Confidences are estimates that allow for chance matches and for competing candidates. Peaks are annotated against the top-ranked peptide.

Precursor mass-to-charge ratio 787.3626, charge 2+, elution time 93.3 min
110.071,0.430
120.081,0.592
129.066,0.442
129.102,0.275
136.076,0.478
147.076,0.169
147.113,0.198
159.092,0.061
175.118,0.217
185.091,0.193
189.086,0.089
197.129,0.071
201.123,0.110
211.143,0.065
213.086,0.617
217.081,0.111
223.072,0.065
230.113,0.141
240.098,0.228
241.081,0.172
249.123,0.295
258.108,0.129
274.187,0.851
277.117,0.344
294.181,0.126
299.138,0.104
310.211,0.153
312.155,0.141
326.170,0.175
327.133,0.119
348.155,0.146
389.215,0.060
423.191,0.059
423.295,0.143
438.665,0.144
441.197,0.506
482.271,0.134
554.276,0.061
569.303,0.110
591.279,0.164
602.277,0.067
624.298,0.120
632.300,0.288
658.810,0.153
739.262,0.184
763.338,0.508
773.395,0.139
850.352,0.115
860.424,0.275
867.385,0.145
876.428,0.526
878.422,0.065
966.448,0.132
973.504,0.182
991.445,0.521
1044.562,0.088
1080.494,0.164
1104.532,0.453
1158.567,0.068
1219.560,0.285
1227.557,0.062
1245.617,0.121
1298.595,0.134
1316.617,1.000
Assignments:
175.118,y1 +R
274.187,y2 +V
389.215,y3 +D
632.300,y5 +NE
763.338,y6 +M
876.428,y7 +L
991.445,y8 +D
1104.532,y9 +L
1219.560,y10 +D
1316.617,y11 +P
658.810,y11^2
258.108,b2 +EQ
1298.595,y11-18
240.098,b2-18
241.081,b2-17
230.113,a2
326.170,int PDL
441.197,int PDLD
Likeliest peptide: EQPDLDLMNEDVR
ID confidence: 0.99
Modifications: none | Calculated mass: 1572.7090 Da | Precursor error: +1.1 ppm | Cleavages seen: 10 of 12 | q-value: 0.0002 | Observed mass: 1572.711 Da | Order not fixed by the main ion series: E1-Q2, N9-E10

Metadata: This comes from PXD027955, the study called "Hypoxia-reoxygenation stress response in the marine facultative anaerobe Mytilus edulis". Source organism: Mytilus edulis. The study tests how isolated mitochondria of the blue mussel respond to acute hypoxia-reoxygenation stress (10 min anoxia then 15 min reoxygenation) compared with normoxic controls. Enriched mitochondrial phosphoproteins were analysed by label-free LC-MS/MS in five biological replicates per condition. Experimental condition: material: digestive gland mitochondria; extract: phosphoprotein enrichment; treatment: hypoxia-reoxygenation (10 min anoxia, 15 min reoxygenation). enzyme=trypsin. Spectra were acquired on Q Exactive.